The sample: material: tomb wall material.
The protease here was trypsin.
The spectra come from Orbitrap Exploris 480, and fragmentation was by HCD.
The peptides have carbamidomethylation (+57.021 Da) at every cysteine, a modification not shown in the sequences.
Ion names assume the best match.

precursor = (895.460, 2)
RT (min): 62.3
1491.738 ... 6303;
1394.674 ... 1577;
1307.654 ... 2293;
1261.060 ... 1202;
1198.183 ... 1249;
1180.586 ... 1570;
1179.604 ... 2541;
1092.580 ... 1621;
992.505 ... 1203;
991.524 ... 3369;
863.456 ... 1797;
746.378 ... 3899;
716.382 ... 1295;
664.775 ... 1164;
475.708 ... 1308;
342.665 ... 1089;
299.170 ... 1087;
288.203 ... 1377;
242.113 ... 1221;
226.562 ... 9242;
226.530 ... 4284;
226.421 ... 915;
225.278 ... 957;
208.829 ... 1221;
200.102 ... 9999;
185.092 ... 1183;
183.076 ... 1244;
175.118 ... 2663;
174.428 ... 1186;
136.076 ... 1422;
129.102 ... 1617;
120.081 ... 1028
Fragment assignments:
- 175.118: y1 +R
- 288.203: y2 +L
- 716.382: y6
- 863.456: y7 +F
- 991.524: y9 +GA
- 1092.580: y10 +T
- 1179.604: y11 +S
- 1307.654: y13 +GA
- 1394.674: y14 +S
- 1491.738: y15 +P
- 746.378: y15++
- 200.102: b2 +AQ
- 299.170: b3 +V
- 183.076: b2-NH3
- 185.092: int PS
- 242.113: int PSG
- 120.081: immonium F
Top hit: AQVPSGASTGAFEAVELR
Estimated confidence: 99%
Monoisotopic mass: 1788.9006 Da
Observed mass: 1788.905 Da
Order taken from the database: A1-Q2, G6-A7, G10-A11, E13-E16